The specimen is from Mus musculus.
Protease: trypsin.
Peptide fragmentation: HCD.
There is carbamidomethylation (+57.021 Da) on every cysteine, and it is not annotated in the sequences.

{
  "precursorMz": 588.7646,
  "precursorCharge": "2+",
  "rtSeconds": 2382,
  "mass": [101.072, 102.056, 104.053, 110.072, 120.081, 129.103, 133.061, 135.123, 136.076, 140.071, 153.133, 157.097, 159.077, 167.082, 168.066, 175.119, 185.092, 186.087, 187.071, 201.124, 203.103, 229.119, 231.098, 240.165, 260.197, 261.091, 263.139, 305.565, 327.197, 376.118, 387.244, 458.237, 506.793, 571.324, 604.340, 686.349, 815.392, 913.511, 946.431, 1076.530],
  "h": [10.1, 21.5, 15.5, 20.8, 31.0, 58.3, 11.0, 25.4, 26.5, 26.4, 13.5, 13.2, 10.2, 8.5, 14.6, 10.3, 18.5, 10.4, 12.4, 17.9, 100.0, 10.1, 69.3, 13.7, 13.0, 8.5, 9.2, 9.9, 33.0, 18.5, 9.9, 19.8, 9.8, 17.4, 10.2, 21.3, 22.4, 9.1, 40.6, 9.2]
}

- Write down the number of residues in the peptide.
  Peptide length = 10 residues.

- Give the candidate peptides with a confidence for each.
  1. TEMEDLMSSK[Label:13C(6)] (confident)

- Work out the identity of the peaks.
  102.056 imm E, 104.053 imm M, 135.123 y1-H2O, 153.133 y1, 201.124 DL-CO internal, 203.103 a2, 229.119 DL internal, 231.098 b2, 240.165 y2, 261.091 EM internal, 327.197 y3, 376.118 MED internal, 458.237 y4, 571.324 y5, 686.349 y6, 815.392 y7, 946.431 y8

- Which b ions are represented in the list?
  b2.

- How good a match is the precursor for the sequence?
  The calculated value is m/z 588.7646, and the resulting error is +0.1 ppm.